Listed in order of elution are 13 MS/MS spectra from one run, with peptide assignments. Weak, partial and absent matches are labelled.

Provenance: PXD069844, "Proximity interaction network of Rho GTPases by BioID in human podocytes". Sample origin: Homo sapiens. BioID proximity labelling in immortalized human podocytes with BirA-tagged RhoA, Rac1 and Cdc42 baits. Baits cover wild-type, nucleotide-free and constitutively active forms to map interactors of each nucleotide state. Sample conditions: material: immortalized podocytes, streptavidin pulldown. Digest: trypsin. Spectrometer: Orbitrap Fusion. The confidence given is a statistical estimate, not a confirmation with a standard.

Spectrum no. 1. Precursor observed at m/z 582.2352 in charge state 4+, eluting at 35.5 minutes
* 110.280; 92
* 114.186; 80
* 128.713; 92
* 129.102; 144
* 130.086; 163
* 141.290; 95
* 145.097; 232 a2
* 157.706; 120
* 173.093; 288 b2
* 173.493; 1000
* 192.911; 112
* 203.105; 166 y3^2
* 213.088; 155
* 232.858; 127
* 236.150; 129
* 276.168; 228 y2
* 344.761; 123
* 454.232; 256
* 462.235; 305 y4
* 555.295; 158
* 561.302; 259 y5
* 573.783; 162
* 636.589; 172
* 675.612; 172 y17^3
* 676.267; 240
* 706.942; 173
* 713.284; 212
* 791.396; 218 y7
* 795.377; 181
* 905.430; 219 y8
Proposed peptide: ATETDC(cm)NDKC(cm)SHNTEVGETR
Assignment confidence: probable, 90%

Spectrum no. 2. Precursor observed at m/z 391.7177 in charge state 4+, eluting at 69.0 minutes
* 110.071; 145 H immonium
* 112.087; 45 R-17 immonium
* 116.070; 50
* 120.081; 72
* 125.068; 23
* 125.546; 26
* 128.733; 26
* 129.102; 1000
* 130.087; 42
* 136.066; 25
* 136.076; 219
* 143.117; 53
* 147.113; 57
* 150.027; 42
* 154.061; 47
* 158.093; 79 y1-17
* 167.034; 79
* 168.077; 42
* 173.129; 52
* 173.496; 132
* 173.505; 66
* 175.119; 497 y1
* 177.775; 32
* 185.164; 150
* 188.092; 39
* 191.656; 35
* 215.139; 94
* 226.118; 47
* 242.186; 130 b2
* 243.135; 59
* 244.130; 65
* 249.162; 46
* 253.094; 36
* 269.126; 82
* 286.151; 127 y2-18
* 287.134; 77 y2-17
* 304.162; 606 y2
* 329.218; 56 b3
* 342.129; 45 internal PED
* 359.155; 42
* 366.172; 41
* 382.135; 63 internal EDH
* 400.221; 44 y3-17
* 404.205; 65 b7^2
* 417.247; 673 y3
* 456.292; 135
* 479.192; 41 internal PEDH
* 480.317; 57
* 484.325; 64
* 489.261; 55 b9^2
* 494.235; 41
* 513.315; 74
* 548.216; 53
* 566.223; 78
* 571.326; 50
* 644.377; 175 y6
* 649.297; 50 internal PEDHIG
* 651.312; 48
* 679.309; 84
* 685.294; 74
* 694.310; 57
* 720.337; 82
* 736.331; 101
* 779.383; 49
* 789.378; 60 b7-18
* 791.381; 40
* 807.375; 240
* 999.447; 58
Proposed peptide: IKSPEDHIGAVLER
Assignment confidence: confident, 99%

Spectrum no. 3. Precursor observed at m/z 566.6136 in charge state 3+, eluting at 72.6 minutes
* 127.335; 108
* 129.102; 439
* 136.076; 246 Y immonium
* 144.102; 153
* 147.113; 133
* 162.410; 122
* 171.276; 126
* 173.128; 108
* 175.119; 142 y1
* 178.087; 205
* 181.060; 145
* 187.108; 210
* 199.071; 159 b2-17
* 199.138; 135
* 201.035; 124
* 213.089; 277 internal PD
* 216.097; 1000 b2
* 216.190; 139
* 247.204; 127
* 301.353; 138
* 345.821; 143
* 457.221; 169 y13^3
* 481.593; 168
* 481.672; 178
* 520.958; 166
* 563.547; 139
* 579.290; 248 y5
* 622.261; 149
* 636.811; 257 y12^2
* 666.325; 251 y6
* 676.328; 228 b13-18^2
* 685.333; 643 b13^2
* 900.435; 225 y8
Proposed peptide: SQLPDLSGPHSYSPGR
Assignment confidence: probable, 90%

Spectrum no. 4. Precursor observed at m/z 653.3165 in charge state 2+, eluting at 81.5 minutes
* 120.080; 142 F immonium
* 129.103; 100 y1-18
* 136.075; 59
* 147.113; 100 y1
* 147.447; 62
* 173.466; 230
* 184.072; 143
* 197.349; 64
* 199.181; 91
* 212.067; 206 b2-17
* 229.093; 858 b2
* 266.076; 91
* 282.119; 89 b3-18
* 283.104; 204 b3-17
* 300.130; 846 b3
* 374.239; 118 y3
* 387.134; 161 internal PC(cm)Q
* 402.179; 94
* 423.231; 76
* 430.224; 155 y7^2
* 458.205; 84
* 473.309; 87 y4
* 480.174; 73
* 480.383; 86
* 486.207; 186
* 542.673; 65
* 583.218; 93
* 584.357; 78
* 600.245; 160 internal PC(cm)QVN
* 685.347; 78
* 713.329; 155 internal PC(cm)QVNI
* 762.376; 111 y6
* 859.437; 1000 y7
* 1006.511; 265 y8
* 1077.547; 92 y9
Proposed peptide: NNAFPC(cm)QVNIK
Assignment confidence: confident, 99%

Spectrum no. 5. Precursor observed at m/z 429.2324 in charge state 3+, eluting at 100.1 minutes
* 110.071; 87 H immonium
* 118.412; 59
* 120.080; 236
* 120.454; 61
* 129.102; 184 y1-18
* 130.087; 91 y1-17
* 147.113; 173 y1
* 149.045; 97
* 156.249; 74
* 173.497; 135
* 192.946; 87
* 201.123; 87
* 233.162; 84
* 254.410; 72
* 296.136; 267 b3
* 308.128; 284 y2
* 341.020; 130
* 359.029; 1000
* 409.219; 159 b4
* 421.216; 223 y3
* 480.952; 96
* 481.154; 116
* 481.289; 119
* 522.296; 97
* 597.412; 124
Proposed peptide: ASHLLETLLC(cm)K
Assignment confidence: confident, 99%

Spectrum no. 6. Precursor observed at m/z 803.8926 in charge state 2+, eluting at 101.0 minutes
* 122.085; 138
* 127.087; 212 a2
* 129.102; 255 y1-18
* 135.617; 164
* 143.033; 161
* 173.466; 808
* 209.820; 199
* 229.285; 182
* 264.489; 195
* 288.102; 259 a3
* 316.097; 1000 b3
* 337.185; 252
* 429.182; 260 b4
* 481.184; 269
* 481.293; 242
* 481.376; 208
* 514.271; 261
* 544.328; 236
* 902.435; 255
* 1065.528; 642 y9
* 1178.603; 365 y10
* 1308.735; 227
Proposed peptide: GPC(cm)IIYNEDNGIIK
Assignment confidence: possible, 60%
Alternative assignments: other, possible, 40%

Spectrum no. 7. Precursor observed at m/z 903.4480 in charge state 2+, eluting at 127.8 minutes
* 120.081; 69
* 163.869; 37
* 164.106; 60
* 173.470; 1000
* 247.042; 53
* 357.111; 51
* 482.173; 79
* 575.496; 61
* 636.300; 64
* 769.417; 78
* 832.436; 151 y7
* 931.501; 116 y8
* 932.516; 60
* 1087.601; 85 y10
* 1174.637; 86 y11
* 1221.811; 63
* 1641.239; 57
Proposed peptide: AINC(cm)ATSGVVGLVNC(cm)LR
Assignment confidence: probable, 90%

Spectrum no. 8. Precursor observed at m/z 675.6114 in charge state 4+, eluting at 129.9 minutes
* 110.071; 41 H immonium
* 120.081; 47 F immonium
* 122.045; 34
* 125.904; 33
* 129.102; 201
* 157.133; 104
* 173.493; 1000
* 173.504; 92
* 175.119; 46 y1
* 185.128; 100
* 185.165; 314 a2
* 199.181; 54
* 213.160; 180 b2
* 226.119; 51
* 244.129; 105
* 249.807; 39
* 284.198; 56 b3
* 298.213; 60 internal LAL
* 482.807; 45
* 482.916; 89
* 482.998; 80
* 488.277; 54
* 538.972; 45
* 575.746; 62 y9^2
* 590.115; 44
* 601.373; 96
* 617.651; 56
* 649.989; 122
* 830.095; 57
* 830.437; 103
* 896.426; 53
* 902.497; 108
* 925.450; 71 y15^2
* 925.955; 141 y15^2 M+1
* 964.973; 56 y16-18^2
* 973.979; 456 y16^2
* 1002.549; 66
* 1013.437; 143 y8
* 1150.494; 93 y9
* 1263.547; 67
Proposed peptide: VLALLDKPPFLTQLHSC(cm)FQTVDR
Assignment confidence: probable, 90%

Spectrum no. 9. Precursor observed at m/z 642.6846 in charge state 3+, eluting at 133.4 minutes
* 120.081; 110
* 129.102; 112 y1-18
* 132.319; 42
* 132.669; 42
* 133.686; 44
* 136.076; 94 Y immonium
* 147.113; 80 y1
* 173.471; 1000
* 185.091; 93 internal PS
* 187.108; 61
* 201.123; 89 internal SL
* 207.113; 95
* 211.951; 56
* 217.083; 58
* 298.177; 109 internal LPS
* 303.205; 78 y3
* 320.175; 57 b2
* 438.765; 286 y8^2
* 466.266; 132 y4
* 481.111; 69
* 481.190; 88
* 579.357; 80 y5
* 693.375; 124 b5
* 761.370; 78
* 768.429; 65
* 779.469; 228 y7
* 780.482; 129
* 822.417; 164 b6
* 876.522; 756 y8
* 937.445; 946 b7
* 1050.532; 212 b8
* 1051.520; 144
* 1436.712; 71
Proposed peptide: YRYPLEDLPSLLYGVK
Assignment confidence: confident, 99%

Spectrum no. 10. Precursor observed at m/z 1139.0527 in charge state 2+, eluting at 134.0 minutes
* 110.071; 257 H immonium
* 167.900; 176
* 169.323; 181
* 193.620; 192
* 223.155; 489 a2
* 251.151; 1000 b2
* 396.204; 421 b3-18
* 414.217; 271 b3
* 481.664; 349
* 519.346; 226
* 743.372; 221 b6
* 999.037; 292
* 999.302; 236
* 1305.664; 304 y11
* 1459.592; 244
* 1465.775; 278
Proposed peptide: HLYTLDGGDIINALC(cm)FSPNR
Assignment confidence: possible, 60%
Alternative assignments: other, possible, 40%

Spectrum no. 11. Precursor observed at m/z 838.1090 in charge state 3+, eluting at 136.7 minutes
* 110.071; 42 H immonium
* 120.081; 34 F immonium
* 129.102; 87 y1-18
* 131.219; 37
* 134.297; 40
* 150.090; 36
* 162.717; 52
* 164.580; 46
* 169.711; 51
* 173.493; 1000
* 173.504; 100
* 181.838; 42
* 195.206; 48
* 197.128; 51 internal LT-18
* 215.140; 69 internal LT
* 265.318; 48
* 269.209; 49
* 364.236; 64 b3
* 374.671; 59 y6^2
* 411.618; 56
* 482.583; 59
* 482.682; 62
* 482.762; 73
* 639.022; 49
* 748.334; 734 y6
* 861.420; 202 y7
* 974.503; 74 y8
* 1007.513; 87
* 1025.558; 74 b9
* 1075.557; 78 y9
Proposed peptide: ILHFLQDASIGELTLIPQC(cm)SQK
Assignment confidence: probable, 90%

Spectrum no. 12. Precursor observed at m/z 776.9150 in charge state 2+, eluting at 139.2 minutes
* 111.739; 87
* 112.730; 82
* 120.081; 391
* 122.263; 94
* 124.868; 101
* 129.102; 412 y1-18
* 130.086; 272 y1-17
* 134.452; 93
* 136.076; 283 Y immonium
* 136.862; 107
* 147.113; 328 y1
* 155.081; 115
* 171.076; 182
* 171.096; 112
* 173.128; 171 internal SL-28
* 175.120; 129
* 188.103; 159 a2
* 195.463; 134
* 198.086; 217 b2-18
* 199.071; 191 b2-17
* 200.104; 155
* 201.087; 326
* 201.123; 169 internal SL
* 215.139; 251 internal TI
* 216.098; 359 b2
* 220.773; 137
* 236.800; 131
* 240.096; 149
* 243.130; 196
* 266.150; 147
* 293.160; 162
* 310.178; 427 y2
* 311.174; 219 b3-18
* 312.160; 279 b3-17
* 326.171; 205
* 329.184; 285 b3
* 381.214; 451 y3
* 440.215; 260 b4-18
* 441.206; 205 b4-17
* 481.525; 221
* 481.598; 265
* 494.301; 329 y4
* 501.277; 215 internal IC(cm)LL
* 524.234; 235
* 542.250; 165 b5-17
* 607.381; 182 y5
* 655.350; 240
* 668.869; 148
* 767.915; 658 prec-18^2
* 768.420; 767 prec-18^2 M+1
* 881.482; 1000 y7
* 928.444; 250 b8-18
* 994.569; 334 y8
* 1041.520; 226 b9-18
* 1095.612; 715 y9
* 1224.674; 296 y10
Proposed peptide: QSLETIC(cm)LLLAYK
Assignment confidence: confident, 99%

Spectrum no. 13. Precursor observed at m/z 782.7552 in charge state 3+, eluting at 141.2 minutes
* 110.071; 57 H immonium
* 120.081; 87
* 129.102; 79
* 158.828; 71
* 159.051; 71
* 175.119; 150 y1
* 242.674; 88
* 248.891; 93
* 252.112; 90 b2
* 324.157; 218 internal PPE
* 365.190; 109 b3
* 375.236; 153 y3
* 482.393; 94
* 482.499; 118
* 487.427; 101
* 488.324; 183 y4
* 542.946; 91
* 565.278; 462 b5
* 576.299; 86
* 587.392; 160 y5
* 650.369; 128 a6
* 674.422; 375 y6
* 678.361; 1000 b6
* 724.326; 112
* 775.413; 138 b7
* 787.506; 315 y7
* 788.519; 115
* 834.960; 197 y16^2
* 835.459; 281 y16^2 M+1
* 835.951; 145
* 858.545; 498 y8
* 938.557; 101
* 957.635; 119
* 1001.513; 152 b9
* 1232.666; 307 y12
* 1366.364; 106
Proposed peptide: NHLEALPPEIGGC(cm)VALSVLSLR
Assignment confidence: confident, 99%